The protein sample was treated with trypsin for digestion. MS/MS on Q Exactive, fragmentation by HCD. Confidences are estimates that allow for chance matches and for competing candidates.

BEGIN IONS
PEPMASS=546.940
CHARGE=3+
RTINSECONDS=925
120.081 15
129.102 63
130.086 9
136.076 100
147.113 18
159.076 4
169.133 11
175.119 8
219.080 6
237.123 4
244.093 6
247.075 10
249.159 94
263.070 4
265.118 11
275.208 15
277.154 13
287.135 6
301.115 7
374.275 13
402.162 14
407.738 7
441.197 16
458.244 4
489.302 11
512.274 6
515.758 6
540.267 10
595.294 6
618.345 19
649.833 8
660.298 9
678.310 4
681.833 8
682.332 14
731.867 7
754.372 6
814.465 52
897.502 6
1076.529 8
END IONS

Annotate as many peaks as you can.
m/z 129.102: y1-H2O+
m/z 130.086: y1-NH3+
m/z 136.076: imm(Y)
m/z 147.113: y1+
m/z 159.076: internal-TG
m/z 237.123: internal-YT-CO
m/z 244.093: internal-QD
m/z 249.159: a2+
m/z 263.070: internal-DM(+15.99)
m/z 265.118: internal-YT
m/z 275.208: y2+
m/z 277.154: b2+
m/z 287.135: internal-TGQ
m/z 301.115: internal-GQD
m/z 374.275: y3+
m/z 402.162: internal-TGQD
m/z 407.738: y7++
m/z 441.197: internal-PVED
m/z 489.302: y4+
m/z 540.267: internal-PVEDV
m/z 618.345: y5+
m/z 649.833: y12-CH4SO++
m/z 660.298: b6-H2O+
m/z 678.310: b6+
m/z 681.833: y12++
m/z 814.465: y7+
m/z 897.502: y8-CH4SO+
m/z 1076.529: y9+

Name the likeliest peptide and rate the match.
LYTGQDM(+15.99)PVEDVKK
Match probability: 99%

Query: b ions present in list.
b2 and b6.

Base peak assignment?
That's imm(Y) at m/z 136.076, in other words the immonium ion of tyrosine.